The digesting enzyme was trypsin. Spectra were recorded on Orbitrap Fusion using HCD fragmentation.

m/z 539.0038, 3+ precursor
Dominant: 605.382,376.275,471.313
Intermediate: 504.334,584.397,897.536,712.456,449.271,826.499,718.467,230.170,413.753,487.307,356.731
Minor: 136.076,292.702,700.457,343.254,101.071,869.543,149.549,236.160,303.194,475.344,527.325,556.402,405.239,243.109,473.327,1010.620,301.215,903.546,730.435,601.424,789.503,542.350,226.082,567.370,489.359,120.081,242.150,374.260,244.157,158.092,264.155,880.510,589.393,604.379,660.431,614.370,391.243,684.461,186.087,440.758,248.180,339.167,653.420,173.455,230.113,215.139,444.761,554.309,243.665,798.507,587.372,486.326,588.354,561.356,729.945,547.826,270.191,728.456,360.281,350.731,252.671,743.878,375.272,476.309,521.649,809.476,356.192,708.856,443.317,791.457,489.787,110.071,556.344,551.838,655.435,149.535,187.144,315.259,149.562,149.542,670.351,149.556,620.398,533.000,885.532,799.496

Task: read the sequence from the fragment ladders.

For the precursor at m/z 539.0038 in charge state 3+, the neutral mass is 1613.990 Da.

y ladder, starting at 19.018 for water plus a proton, read from the C-terminus:
y1 376.275: +357.257 = K(+229.16)
y2 504.334: +128.059 = Q
y3 605.382: +101.048 = T
y4 718.467: +113.085 = L/I
y5 789.503: +71.036 = A
y6 903.546: +114.043 = N
Gap between the last y ion and the whole peptide (MH+): 711.45 = an unresolved gap

b ladder from the N-terminus, baseline proton = 1.007:
b1 343.254: +342.247 = L/I with the terminal +229.16
b2 471.313: +128.059 = Q
b3 584.397: +113.084 = L/I
b4 712.456: +128.059 = Q
b5 826.499: +114.043 = N
b6 897.536: +71.037 = A
b7 1010.620: +113.084 = L/I
Delta mass, final b ion to full peptide (MH+ minus water): 586.37 = an unresolved gap

Peptide: [TMT6plex]-LQLQNALTQK[TMT6plex] | calculated mass: 1613.987 Da. Caveat: nothing in these steps tells L from I.

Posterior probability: 0.99
Annotated peaks: imm(Q) at 101.071; int(NA-CO) at 158.092; int(NA) at 186.087; int(LT-CO) at 187.144; int(LT) at 215.139; int(TQ) at 230.113; cleaved tag at 230.170; int(QL) at 242.150; int(QN) at 243.109; y2-NH3++ at 244.157; y2++ at 252.671; y3++ at 303.194; a1 at 315.259; b1 at 343.254; y4-H2O++ at 350.731; int(LQN) at 356.192; y1 at 376.275; a2 at 443.317; b2 at 471.313; y2-H2O at 486.326; y2-NH3 at 487.307; y2 at 504.334; parent-H2O+++ at 533.000; a3 at 556.402; b3-NH3 at 567.370; b3 at 584.397; y3-H2O at 587.372; y3-NH3 at 588.354; y3 at 605.382; a4 at 684.461; y4-H2O at 700.457; b4 at 712.456; y4 at 718.467; y5 at 789.503; a5 at 798.507; b5-NH3 at 809.476; b5 at 826.499; a6 at 869.543; b6-NH3 at 880.510; y6-H2O at 885.532; b6 at 897.536; y6 at 903.546; b7 at 1010.620